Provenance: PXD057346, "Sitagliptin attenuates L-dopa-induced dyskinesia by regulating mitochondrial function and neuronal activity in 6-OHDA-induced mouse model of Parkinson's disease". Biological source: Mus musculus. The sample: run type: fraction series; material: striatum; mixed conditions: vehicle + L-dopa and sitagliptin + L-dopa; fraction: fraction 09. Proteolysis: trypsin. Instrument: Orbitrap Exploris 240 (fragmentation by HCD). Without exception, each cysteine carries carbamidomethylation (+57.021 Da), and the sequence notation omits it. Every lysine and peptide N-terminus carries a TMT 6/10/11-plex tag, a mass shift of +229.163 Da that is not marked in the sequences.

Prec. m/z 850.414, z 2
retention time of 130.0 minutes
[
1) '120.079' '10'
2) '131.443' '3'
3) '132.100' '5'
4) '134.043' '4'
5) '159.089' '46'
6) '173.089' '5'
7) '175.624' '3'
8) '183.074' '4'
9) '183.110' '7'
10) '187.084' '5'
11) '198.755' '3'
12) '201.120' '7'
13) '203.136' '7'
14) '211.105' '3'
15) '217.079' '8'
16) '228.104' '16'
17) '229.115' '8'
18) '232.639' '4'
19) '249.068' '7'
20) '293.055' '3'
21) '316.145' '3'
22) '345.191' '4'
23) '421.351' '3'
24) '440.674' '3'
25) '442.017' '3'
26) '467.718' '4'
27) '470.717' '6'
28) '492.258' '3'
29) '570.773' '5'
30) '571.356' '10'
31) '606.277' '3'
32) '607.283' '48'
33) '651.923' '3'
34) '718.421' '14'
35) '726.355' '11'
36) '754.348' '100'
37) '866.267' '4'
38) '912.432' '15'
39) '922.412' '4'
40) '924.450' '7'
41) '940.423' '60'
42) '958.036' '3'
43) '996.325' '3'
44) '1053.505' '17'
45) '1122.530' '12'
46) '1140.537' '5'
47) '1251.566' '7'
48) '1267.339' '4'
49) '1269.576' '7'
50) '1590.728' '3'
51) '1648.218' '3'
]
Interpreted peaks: {"120.079": "imm. F", "132.100": "y1", "159.089": "imm. W", "183.110": "int LS-H2O", "201.120": "int LS", "203.136": "y2", "211.105": "int EV-H2O", "217.079": "int SE", "229.115": "int EV", "316.145": "int SEV", "345.191": "b1", "492.258": "b2", "607.283": "b3", "726.355": "a4", "754.348": "b4", "912.432": "a5", "922.412": "b5-H2O", "940.423": "b5", "1053.505": "b6", "1122.530": "b7-H2O", "1140.537": "b7", "1251.566": "b8-H2O", "1269.576": "b8"}
Assignment: DFDFWLSEVEAL
Conf.: 99%
Modified residues: only the fixed ones
Molecular formula: C78[13C]4H115N14[15N]O24
Matched intensity: 75%
Bond coverage: 10 of 11
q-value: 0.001
Source protein: Spectrin alpha chain, non-erythrocytic 1 (Sptan1, P16546)
Protein positions: 1669-1680
Organism: Mus musculus
Measured neutral mass: 1698.813 Da